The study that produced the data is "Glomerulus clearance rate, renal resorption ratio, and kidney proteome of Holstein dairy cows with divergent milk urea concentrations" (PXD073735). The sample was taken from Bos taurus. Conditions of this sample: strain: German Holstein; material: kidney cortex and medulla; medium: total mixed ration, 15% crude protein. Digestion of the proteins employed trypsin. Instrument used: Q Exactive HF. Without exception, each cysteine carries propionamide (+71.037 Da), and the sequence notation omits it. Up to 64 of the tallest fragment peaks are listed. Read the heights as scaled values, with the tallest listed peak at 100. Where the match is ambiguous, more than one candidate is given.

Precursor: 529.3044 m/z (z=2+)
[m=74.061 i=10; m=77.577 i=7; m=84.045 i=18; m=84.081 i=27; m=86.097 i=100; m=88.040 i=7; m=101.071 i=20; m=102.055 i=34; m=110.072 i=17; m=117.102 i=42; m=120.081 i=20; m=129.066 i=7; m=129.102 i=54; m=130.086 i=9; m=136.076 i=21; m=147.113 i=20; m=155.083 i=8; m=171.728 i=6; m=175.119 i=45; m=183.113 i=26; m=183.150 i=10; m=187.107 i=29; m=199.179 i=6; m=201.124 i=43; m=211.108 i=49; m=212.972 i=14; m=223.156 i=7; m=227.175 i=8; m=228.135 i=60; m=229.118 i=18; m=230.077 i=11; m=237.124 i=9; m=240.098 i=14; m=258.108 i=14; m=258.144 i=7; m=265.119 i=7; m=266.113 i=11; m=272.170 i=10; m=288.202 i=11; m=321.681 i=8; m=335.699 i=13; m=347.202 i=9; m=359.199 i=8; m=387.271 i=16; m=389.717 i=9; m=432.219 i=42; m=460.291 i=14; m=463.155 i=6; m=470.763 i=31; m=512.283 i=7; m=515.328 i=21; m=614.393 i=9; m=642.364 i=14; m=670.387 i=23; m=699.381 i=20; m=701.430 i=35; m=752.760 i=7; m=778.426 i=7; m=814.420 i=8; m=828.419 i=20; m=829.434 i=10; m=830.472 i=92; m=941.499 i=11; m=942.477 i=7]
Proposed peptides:
1) VQESVQVLR (0.99)
Molecular formula: C45H80N14O15
Matched intensity: 43%
Cleavages seen: 7 of 8
From protein: Valine--tRNA ligase, mitochondrial (VARS2, F1N6L1)
Position in protein: 987-995
Protein's organism: Bos taurus
Neutral mass: 1056.594 Da
Annotated peaks: 175.119 [y1], 288.202 [y2], 387.271 [y3], 515.328 [y4], 614.393 [y5], 701.430 [y6], 830.472 [y7], 228.135 [b2], 941.499 [y8-NH3], 470.763 [y8-H2O 2+], 211.108 [b2-NH3], 84.045 [Imm-E-H2O], 86.097 [Imm-L/I], 101.071 [Imm-Q], 102.055 [Imm-E]